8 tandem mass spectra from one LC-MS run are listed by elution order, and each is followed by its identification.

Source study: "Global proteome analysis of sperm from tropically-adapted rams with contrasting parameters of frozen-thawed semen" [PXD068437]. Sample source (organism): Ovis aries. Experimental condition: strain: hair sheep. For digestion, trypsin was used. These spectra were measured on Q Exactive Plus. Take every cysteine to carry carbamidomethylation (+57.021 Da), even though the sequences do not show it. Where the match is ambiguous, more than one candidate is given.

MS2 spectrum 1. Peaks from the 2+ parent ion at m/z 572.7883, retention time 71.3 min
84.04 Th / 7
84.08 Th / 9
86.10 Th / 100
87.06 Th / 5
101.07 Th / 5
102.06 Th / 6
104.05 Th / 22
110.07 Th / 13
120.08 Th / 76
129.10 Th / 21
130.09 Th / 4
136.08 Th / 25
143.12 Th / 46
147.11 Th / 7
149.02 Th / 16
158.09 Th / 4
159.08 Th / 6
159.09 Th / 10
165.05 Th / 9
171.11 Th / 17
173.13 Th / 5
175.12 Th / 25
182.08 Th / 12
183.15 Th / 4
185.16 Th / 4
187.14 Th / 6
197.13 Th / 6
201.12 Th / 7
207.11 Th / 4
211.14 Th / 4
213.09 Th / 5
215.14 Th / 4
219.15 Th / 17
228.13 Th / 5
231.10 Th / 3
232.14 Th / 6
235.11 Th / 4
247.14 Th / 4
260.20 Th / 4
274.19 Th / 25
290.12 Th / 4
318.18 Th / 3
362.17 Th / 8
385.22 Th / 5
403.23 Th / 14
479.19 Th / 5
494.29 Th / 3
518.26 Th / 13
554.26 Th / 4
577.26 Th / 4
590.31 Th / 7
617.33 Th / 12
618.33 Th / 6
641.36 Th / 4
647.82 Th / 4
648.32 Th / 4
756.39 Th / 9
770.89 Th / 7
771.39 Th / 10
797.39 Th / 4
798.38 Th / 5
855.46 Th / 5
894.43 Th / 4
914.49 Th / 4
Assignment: TGMVDFSFLK 0.99
Share of listed intensity explained: 40%
Species: Ovis aries
Order not shown by the fragments: T1-G2, S7-F8
Marked peaks:
84.04 Th / 7 unknown
84.08 Th / 9 imm K-17
86.10 Th / 100 imm L/I
87.06 Th / 5 unknown
101.07 Th / 5 unknown
102.06 Th / 6 unknown
104.05 Th / 22 imm M
110.07 Th / 13 unknown
120.08 Th / 76 imm F
129.10 Th / 21 y1-18
130.09 Th / 4 y1-17
136.08 Th / 25 unknown
143.12 Th / 46 unknown
147.11 Th / 7 y1
149.02 Th / 16 unknown
158.09 Th / 4 unknown
159.08 Th / 6 b2
159.09 Th / 10 unknown
165.05 Th / 9 unknown
171.11 Th / 17 unknown
173.13 Th / 5 unknown
175.12 Th / 25 unknown
182.08 Th / 12 unknown
183.15 Th / 4 unknown
185.16 Th / 4 unknown
187.14 Th / 6 unknown
197.13 Th / 6 unknown
201.12 Th / 7 unknown
207.11 Th / 4 unknown
211.14 Th / 4 unknown
213.09 Th / 5 unknown
215.14 Th / 4 unknown
219.15 Th / 17 unknown
228.13 Th / 5 unknown
231.10 Th / 3 unknown
232.14 Th / 6 unknown
235.11 Th / 4 unknown
247.14 Th / 4 unknown
260.20 Th / 4 y2
274.19 Th / 25 unknown
290.12 Th / 4 b3
318.18 Th / 3 unknown
362.17 Th / 8 int(VDF)
385.22 Th / 5 unknown
403.23 Th / 14 unknown
479.19 Th / 5 unknown
494.29 Th / 3 y4
518.26 Th / 13 unknown
554.26 Th / 4 unknown
577.26 Th / 4 unknown
590.31 Th / 7 unknown
617.33 Th / 12 unknown
618.33 Th / 6 unknown
641.36 Th / 4 y5
647.82 Th / 4 unknown
648.32 Th / 4 unknown
756.39 Th / 9 y6
770.89 Th / 7 unknown
771.39 Th / 10 unknown
797.39 Th / 4 unknown
798.38 Th / 5 unknown
855.46 Th / 5 y7
894.43 Th / 4 unknown
914.49 Th / 4 unknown

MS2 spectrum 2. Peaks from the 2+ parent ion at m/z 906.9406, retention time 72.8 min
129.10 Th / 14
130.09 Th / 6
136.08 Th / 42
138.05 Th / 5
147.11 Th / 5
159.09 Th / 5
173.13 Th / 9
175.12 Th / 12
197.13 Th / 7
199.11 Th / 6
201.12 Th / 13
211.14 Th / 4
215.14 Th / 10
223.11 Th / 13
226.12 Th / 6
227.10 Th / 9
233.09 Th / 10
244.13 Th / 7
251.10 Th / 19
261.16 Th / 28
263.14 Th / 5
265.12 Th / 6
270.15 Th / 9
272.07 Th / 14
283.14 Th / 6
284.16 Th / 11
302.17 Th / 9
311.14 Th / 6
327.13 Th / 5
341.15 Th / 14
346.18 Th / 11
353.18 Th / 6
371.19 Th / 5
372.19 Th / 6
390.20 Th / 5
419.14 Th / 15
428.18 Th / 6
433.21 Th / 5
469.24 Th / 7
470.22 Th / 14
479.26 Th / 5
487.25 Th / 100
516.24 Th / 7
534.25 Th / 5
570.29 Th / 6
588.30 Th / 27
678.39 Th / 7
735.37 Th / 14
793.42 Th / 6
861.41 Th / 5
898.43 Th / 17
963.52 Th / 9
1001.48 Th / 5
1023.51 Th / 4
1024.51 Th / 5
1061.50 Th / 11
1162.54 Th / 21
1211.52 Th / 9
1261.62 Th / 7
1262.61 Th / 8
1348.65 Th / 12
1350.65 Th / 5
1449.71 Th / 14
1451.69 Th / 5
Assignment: YSITSVTYYFTPENK 0.99
Share of listed intensity explained: 77%
Order not shown by the fragments: Y1-S2
Marked peaks:
129.10 Th / 14 y1-18
130.09 Th / 6 y1-17
136.08 Th / 42 imm Y
138.05 Th / 5 unknown
147.11 Th / 5 y1
159.09 Th / 5 unknown
173.13 Th / 9 int(SI-28)
175.12 Th / 12 unknown
197.13 Th / 7 int(IT-18)
199.11 Th / 6 int(TP)
201.12 Th / 13 int(SI)
211.14 Th / 4 unknown
215.14 Th / 10 int(IT)
223.11 Th / 13 a2
226.12 Th / 6 unknown
227.10 Th / 9 int(PE)
233.09 Th / 10 b2-18
244.13 Th / 7 y2-17
251.10 Th / 19 b2
261.16 Th / 28 y2
263.14 Th / 5 unknown
265.12 Th / 6 int(TY)
270.15 Th / 9 unknown
272.07 Th / 14 unknown
283.14 Th / 6 int(YF-28)
284.16 Th / 11 int(SIT-18)
302.17 Th / 9 int(SIT)
311.14 Th / 6 int(YF)
327.13 Th / 5 int(YY)
341.15 Th / 14 int(PEN)
346.18 Th / 11 b3-18
353.18 Th / 6 unknown
371.19 Th / 5 unknown
372.19 Th / 6 y3-18
390.20 Th / 5 y3
419.14 Th / 15 unknown
428.18 Th / 6 int(TYY)
433.21 Th / 5 unknown
469.24 Th / 7 y4-18
470.22 Th / 14 y4-17
479.26 Th / 5 unknown
487.25 Th / 100 y4
516.24 Th / 7 unknown
534.25 Th / 5 b5-18
570.29 Th / 6 y5-18
588.30 Th / 27 y5
678.39 Th / 7 unknown
735.37 Th / 14 y6
793.42 Th / 6 unknown
861.41 Th / 5 unknown
898.43 Th / 17 y7
963.52 Th / 9 unknown
1001.48 Th / 5 unknown
1023.51 Th / 4 unknown
1024.51 Th / 5 unknown
1061.50 Th / 11 y8
1162.54 Th / 21 y9
1211.52 Th / 9 unknown
1261.62 Th / 7 y10
1262.61 Th / 8 y10 isotope
1348.65 Th / 12 y11
1350.65 Th / 5 unknown
1449.71 Th / 14 y12
1451.69 Th / 5 unknown

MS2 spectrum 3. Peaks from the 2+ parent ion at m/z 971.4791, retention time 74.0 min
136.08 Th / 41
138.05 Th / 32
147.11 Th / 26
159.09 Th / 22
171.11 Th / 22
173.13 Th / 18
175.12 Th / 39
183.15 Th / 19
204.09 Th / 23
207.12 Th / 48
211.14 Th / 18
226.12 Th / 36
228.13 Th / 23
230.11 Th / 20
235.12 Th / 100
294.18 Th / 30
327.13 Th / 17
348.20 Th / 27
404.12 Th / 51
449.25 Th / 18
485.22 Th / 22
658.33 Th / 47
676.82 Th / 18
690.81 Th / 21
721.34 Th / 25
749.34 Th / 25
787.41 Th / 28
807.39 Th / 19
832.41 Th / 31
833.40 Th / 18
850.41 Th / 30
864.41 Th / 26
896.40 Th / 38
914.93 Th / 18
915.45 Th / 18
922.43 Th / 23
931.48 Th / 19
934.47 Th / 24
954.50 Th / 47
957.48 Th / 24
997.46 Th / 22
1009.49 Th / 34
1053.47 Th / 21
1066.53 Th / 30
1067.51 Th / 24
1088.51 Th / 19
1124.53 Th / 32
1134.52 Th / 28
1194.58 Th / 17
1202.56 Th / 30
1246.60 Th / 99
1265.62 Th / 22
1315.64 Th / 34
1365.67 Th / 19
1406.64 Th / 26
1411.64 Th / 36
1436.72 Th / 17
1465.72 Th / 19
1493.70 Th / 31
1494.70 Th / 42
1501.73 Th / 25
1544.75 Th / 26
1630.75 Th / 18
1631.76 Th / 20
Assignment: TPIEWINMGLEPGSQNR 0.99
Share of listed intensity explained: 18%
Order not shown by the fragments: T1-I3, G9-E11, P12-N16
Marked peaks:
136.08 Th / 41 unknown
138.05 Th / 32 unknown
147.11 Th / 26 unknown
159.09 Th / 22 imm W
171.11 Th / 22 a2
173.13 Th / 18 unknown
175.12 Th / 39 y1
183.15 Th / 19 unknown
204.09 Th / 23 unknown
207.12 Th / 48 unknown
211.14 Th / 18 unknown
226.12 Th / 36 unknown
228.13 Th / 23 unknown
230.11 Th / 20 unknown
235.12 Th / 100 unknown
294.18 Th / 30 b3-18
327.13 Th / 17 unknown
348.20 Th / 27 unknown
404.12 Th / 51 unknown
449.25 Th / 18 unknown
485.22 Th / 22 unknown
658.33 Th / 47 y6
676.82 Th / 18 unknown
690.81 Th / 21 unknown
721.34 Th / 25 unknown
749.34 Th / 25 unknown
787.41 Th / 28 unknown
807.39 Th / 19 unknown
832.41 Th / 31 unknown
833.40 Th / 18 unknown
850.41 Th / 30 unknown
864.41 Th / 26 unknown
896.40 Th / 38 unknown
914.93 Th / 18 unknown
915.45 Th / 18 unknown
922.43 Th / 23 unknown
931.48 Th / 19 unknown
934.47 Th / 24 unknown
954.50 Th / 47 unknown
957.48 Th / 24 y9
997.46 Th / 22 unknown
1009.49 Th / 34 unknown
1053.47 Th / 21 unknown
1066.53 Th / 30 unknown
1067.51 Th / 24 unknown
1088.51 Th / 19 y10
1124.53 Th / 32 unknown
1134.52 Th / 28 unknown
1194.58 Th / 17 unknown
1202.56 Th / 30 y11
1246.60 Th / 99 unknown
1265.62 Th / 22 unknown
1315.64 Th / 34 y12
1365.67 Th / 19 unknown
1406.64 Th / 26 unknown
1411.64 Th / 36 unknown
1436.72 Th / 17 unknown
1465.72 Th / 19 unknown
1493.70 Th / 31 unknown
1494.70 Th / 42 unknown
1501.73 Th / 25 y13
1544.75 Th / 26 unknown
1630.75 Th / 18 y14
1631.76 Th / 20 y14 isotope

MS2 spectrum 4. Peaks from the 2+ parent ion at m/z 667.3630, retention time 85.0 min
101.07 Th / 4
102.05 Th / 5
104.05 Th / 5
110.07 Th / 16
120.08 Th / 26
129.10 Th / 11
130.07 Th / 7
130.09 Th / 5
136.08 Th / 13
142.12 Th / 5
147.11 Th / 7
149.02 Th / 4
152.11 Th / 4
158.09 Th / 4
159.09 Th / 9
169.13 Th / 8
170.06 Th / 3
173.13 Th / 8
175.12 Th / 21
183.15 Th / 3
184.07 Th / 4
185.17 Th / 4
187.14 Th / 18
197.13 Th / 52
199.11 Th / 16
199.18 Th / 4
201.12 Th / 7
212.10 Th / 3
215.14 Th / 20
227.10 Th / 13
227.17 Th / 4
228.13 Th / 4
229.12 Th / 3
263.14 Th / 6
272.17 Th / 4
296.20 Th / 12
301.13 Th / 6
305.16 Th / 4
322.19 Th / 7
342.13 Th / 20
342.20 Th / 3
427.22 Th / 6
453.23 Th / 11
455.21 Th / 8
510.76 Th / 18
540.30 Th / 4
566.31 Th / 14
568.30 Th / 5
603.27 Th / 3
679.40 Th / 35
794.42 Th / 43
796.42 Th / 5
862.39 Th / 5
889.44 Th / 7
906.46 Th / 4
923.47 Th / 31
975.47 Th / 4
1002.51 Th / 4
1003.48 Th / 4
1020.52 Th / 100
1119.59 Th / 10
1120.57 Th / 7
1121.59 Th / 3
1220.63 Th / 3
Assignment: LTVPEDLLMFR 0.99
Share of listed intensity explained: 76%
Order not shown by the fragments: none
Marked peaks:
101.07 Th / 4 unknown
102.05 Th / 5 imm E
104.05 Th / 5 imm M
110.07 Th / 16 unknown
120.08 Th / 26 imm F
129.10 Th / 11 unknown
130.07 Th / 7 unknown
130.09 Th / 5 unknown
136.08 Th / 13 unknown
142.12 Th / 5 unknown
147.11 Th / 7 unknown
149.02 Th / 4 unknown
152.11 Th / 4 unknown
158.09 Th / 4 y1-17
159.09 Th / 9 unknown
169.13 Th / 8 unknown
170.06 Th / 3 unknown
173.13 Th / 8 int(TV-28)
175.12 Th / 21 y1
183.15 Th / 3 unknown
184.07 Th / 4 unknown
185.17 Th / 4 unknown
187.14 Th / 18 a2
197.13 Th / 52 b2-18
199.11 Th / 16 int(PE-28)
199.18 Th / 4 int(LL-28)
201.12 Th / 7 int(TV)
212.10 Th / 3 unknown
215.14 Th / 20 b2
227.10 Th / 13 int(PE)
227.17 Th / 4 int(LL)
228.13 Th / 4 unknown
229.12 Th / 3 int(DL)
263.14 Th / 6 unknown
272.17 Th / 4 unknown
296.20 Th / 12 b3-18
301.13 Th / 6 unknown
305.16 Th / 4 y2-17
322.19 Th / 7 y2
342.13 Th / 20 int(PED)
342.20 Th / 3 int(DLL)
427.22 Th / 6 int(TVPE)
453.23 Th / 11 y3
455.21 Th / 8 int(PEDL)
510.76 Th / 18 y8^2+
540.30 Th / 4 b5
566.31 Th / 14 y4
568.30 Th / 5 int(PEDLL)
603.27 Th / 3 unknown
679.40 Th / 35 y5
794.42 Th / 43 y6
796.42 Th / 5 unknown
862.39 Th / 5 unknown
889.44 Th / 7 unknown
906.46 Th / 4 unknown
923.47 Th / 31 y7
975.47 Th / 4 unknown
1002.51 Th / 4 y8-18
1003.48 Th / 4 unknown
1020.52 Th / 100 y8
1119.59 Th / 10 y9
1120.57 Th / 7 unknown
1121.59 Th / 3 unknown
1220.63 Th / 3 y10

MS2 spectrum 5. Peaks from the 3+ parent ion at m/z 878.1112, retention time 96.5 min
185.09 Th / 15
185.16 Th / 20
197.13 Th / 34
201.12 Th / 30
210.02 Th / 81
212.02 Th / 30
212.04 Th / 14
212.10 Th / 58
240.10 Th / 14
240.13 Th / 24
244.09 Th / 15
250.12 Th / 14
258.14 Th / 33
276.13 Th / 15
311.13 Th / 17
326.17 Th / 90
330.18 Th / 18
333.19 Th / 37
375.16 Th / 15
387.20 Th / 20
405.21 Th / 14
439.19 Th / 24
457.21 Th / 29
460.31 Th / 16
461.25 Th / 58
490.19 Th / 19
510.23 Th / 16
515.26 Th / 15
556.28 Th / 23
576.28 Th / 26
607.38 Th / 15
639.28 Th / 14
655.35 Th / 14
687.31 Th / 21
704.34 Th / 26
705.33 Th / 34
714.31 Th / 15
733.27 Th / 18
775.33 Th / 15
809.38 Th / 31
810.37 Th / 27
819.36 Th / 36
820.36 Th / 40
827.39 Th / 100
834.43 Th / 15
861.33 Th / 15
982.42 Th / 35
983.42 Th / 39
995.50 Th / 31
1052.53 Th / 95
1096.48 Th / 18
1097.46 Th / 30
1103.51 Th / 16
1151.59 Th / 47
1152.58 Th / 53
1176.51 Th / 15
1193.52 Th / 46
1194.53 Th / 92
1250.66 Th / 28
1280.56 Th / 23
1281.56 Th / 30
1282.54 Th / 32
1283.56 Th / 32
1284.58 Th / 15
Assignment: EQAQAEGIPVEMVVVGDDSAFTVLK 0.90
Share of listed intensity explained: 34%
Species: Ovis aries
Order not shown by the fragments: E1-G7, P9-V13, D17-A20, T22-K25
Marked peaks:
185.09 Th / 15 unknown
185.16 Th / 20 unknown
197.13 Th / 34 unknown
201.12 Th / 30 unknown
210.02 Th / 81 unknown
212.02 Th / 30 unknown
212.04 Th / 14 unknown
212.10 Th / 58 unknown
240.10 Th / 14 b2-18
240.13 Th / 24 unknown
244.09 Th / 15 unknown
250.12 Th / 14 unknown
258.14 Th / 33 unknown
276.13 Th / 15 unknown
311.13 Th / 17 b3-18
326.17 Th / 90 int(PVE)
330.18 Th / 18 int(MVV)
333.19 Th / 37 unknown
375.16 Th / 15 unknown
387.20 Th / 20 unknown
405.21 Th / 14 unknown
439.19 Th / 24 b4-18
457.21 Th / 29 int(PVEM)
460.31 Th / 16 y4
461.25 Th / 58 unknown
490.19 Th / 19 unknown
510.23 Th / 16 b5-18
515.26 Th / 15 unknown
556.28 Th / 23 int(PVEMV)
576.28 Th / 26 unknown
607.38 Th / 15 y5
639.28 Th / 14 b6-18
655.35 Th / 14 int(PVEMVV)
687.31 Th / 21 unknown
704.34 Th / 26 unknown
705.33 Th / 34 unknown
714.31 Th / 15 b7
733.27 Th / 18 unknown
775.33 Th / 15 unknown
809.38 Th / 31 b8-18
810.37 Th / 27 b8-17
819.36 Th / 36 unknown
820.36 Th / 40 unknown
827.39 Th / 100 b8
834.43 Th / 15 unknown
861.33 Th / 15 unknown
982.42 Th / 35 unknown
983.42 Th / 39 unknown
995.50 Th / 31 y9
1052.53 Th / 95 y10
1096.48 Th / 18 unknown
1097.46 Th / 30 unknown
1103.51 Th / 16 unknown
1151.59 Th / 47 y11
1152.58 Th / 53 unknown
1176.51 Th / 15 unknown
1193.52 Th / 46 unknown
1194.53 Th / 92 unknown
1250.66 Th / 28 y12
1280.56 Th / 23 unknown
1281.56 Th / 30 unknown
1282.54 Th / 32 unknown
1283.56 Th / 32 unknown
1284.58 Th / 15 unknown

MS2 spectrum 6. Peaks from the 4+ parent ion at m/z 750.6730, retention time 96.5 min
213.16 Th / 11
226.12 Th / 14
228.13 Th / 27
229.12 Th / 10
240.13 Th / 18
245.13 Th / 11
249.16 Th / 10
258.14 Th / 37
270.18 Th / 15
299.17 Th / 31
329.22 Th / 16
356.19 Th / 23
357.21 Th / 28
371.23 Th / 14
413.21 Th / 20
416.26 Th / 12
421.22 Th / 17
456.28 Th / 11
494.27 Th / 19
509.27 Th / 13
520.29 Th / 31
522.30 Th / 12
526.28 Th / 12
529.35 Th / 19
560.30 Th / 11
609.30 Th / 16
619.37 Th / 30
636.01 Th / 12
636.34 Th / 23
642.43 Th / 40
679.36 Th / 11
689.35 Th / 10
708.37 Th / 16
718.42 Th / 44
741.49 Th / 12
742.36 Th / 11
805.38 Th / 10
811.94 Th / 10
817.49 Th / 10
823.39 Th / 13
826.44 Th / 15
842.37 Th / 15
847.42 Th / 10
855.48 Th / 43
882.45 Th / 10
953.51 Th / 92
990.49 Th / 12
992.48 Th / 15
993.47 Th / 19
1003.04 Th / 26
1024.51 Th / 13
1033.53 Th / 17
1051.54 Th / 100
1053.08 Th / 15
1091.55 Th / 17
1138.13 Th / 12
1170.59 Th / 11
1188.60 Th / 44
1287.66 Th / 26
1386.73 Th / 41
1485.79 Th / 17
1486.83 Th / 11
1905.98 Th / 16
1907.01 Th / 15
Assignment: NLQGILSGLVVPVSHVVVHPQFSTSGTVK 0.90
Share of listed intensity explained: 58%
Species: Ovis aries
Order not shown by the fragments: N1-L2, I5-V10, P12-S14, P20-Q21, S23-K29
Marked peaks:
213.16 Th / 11 int(LV)
226.12 Th / 14 int(PQ)
228.13 Th / 27 b2
229.12 Th / 10 unknown
240.13 Th / 18 int(LSG-18)
245.13 Th / 11 unknown
249.16 Th / 10 unknown
258.14 Th / 37 int(LSG)
270.18 Th / 15 int(GLV)
299.17 Th / 31 int(LQG)
329.22 Th / 16 y3-18
356.19 Th / 23 b3
357.21 Th / 28 int(SGLV)
371.23 Th / 14 int(GILS)
413.21 Th / 20 b4
416.26 Th / 12 unknown
421.22 Th / 17 int(PVSH)
456.28 Th / 11 unknown
494.27 Th / 19 unknown
509.27 Th / 13 b5-17
520.29 Th / 31 int(PVSHV)
522.30 Th / 12 unknown
526.28 Th / 12 y10^2+
529.35 Th / 19 unknown
560.30 Th / 11 unknown
609.30 Th / 16 unknown
619.37 Th / 30 unknown
636.01 Th / 12 y18^3+
636.34 Th / 23 y18^3+ isotope
642.43 Th / 40 unknown
679.36 Th / 11 y7
689.35 Th / 10 unknown
708.37 Th / 16 unknown
718.42 Th / 44 unknown
741.49 Th / 12 unknown
742.36 Th / 11 unknown
805.38 Th / 10 unknown
811.94 Th / 10 y15^2+
817.49 Th / 10 unknown
823.39 Th / 13 unknown
826.44 Th / 15 y8
842.37 Th / 15 unknown
847.42 Th / 10 unknown
855.48 Th / 43 unknown
882.45 Th / 10 unknown
953.51 Th / 92 y18^2+
990.49 Th / 12 unknown
992.48 Th / 15 unknown
993.47 Th / 19 unknown
1003.04 Th / 26 y19^2+
1024.51 Th / 13 unknown
1033.53 Th / 17 y10-18
1051.54 Th / 100 y10
1053.08 Th / 15 unknown
1091.55 Th / 17 unknown
1138.13 Th / 12 unknown
1170.59 Th / 11 y11-18
1188.60 Th / 44 y11
1287.66 Th / 26 y12
1386.73 Th / 41 y13
1485.79 Th / 17 y14
1486.83 Th / 11 unknown
1905.98 Th / 16 unknown
1907.01 Th / 15 unknown

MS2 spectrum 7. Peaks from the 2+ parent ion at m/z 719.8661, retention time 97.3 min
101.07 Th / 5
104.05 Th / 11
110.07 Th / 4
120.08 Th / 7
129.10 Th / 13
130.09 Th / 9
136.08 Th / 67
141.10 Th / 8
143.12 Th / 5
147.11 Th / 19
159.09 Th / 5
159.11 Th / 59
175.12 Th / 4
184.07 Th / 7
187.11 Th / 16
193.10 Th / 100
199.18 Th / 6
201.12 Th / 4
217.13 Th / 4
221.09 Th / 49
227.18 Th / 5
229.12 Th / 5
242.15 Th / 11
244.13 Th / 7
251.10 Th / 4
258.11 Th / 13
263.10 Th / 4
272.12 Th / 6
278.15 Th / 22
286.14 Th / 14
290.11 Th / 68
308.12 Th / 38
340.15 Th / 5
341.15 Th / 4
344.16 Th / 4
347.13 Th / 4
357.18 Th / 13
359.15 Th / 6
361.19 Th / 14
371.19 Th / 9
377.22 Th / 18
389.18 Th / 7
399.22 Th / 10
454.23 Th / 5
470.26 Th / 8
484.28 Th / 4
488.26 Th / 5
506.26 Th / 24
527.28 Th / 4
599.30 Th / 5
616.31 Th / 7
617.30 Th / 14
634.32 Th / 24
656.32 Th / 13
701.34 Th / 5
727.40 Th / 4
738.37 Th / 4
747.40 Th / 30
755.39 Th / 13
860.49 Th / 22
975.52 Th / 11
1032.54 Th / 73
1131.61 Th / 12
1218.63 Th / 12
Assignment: GYSVGDLLQEVMK 0.99
Share of listed intensity explained: 86%
Species: Ovis aries
Order not shown by the fragments: G1-Y2
Marked peaks:
101.07 Th / 5 imm Q
104.05 Th / 11 imm M
110.07 Th / 4 unknown
120.08 Th / 7 unknown
129.10 Th / 13 y1-18
130.09 Th / 9 y1-17
136.08 Th / 67 imm Y
141.10 Th / 8 unknown
143.12 Th / 5 unknown
147.11 Th / 19 y1
159.09 Th / 5 unknown
159.11 Th / 59 int(SV-28)
175.12 Th / 4 unknown
184.07 Th / 7 unknown
187.11 Th / 16 int(SV)
193.10 Th / 100 a2
199.18 Th / 6 int(LL-28)
201.12 Th / 4 int(DL-28)
217.13 Th / 4 unknown
221.09 Th / 49 b2
227.18 Th / 5 int(LL)
229.12 Th / 5 int(DL)
242.15 Th / 11 int(LQ)
244.13 Th / 7 int(SVG)
251.10 Th / 4 int(YS)
258.11 Th / 13 int(QE)
263.10 Th / 4 unknown
272.12 Th / 6 int(VGD)
278.15 Th / 22 y2
286.14 Th / 14 int(GDL)
290.11 Th / 68 b3-18
308.12 Th / 38 b3
340.15 Th / 5 unknown
341.15 Th / 4 unknown
344.16 Th / 4 unknown
347.13 Th / 4 unknown
357.18 Th / 13 int(QEV)
359.15 Th / 6 int(SVGD)
361.19 Th / 14 unknown
371.19 Th / 9 int(LQE)
377.22 Th / 18 y3
389.18 Th / 7 b4-18
399.22 Th / 10 int(GDLL)
454.23 Th / 5 unknown
470.26 Th / 8 unknown
484.28 Th / 4 int(LLQE)
488.26 Th / 5 y8^2+
506.26 Th / 24 y4
527.28 Th / 4 unknown
599.30 Th / 5 unknown
616.31 Th / 7 y5-18
617.30 Th / 14 y5-17
634.32 Th / 24 y5
656.32 Th / 13 unknown
701.34 Th / 5 unknown
727.40 Th / 4 unknown
738.37 Th / 4 unknown
747.40 Th / 30 y6
755.39 Th / 13 unknown
860.49 Th / 22 y7
975.52 Th / 11 y8
1032.54 Th / 73 y9
1131.61 Th / 12 y10
1218.63 Th / 12 y11

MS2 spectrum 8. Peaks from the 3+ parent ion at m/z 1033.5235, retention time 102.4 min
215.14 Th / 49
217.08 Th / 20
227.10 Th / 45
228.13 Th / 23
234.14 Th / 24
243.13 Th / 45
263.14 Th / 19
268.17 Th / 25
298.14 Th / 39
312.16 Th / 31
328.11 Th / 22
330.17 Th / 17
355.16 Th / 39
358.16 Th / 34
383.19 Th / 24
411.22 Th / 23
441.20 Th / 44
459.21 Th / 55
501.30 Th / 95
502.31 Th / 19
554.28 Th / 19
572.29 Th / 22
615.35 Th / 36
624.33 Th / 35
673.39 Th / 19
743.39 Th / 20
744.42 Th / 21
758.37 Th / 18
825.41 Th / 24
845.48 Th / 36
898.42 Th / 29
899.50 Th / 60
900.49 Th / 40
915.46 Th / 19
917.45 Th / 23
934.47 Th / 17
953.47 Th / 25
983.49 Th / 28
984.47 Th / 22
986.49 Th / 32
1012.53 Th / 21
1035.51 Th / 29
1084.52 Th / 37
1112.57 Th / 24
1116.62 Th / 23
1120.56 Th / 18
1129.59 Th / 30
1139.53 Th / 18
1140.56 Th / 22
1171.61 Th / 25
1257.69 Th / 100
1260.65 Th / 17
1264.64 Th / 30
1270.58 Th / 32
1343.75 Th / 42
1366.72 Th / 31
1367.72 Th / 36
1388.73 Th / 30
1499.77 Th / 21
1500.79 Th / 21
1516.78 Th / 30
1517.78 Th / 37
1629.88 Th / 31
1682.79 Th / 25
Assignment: LEDTLWTGLTDSHIQMPMAITAENLAVK 0.99
Share of listed intensity explained: 36%
Order not shown by the fragments: L1-E2, G8-H13, P17-I20, E23-K28
Marked peaks:
215.14 Th / 49 a2
217.08 Th / 20 unknown
227.10 Th / 45 unknown
228.13 Th / 23 unknown
234.14 Th / 24 unknown
243.13 Th / 45 b2
263.14 Th / 19 unknown
268.17 Th / 25 unknown
298.14 Th / 39 unknown
312.16 Th / 31 unknown
328.11 Th / 22 unknown
330.17 Th / 17 a3
355.16 Th / 39 unknown
358.16 Th / 34 b3
383.19 Th / 24 unknown
411.22 Th / 23 unknown
441.20 Th / 44 b4-18
459.21 Th / 55 b4
501.30 Th / 95 unknown
502.31 Th / 19 unknown
554.28 Th / 19 b5-18
572.29 Th / 22 b5
615.35 Th / 36 unknown
624.33 Th / 35 unknown
673.39 Th / 19 y6
743.39 Th / 20 unknown
744.42 Th / 21 y7
758.37 Th / 18 b6
825.41 Th / 24 unknown
845.48 Th / 36 y8
898.42 Th / 29 b8-18
899.50 Th / 60 unknown
900.49 Th / 40 unknown
915.46 Th / 19 unknown
917.45 Th / 23 unknown
934.47 Th / 17 unknown
953.47 Th / 25 unknown
983.49 Th / 28 unknown
984.47 Th / 22 unknown
986.49 Th / 32 unknown
1012.53 Th / 21 unknown
1035.51 Th / 29 unknown
1084.52 Th / 37 unknown
1112.57 Th / 24 b10-18
1116.62 Th / 23 unknown
1120.56 Th / 18 y21^2+
1129.59 Th / 30 unknown
1139.53 Th / 18 unknown
1140.56 Th / 22 unknown
1171.61 Th / 25 unknown
1257.69 Th / 100 y12
1260.65 Th / 17 unknown
1264.64 Th / 30 unknown
1270.58 Th / 32 unknown
1343.75 Th / 42 unknown
1366.72 Th / 31 unknown
1367.72 Th / 36 unknown
1388.73 Th / 30 y13
1499.77 Th / 21 y14-17
1500.79 Th / 21 unknown
1516.78 Th / 30 y14
1517.78 Th / 37 y14 isotope
1629.88 Th / 31 y15
1682.79 Th / 25 unknown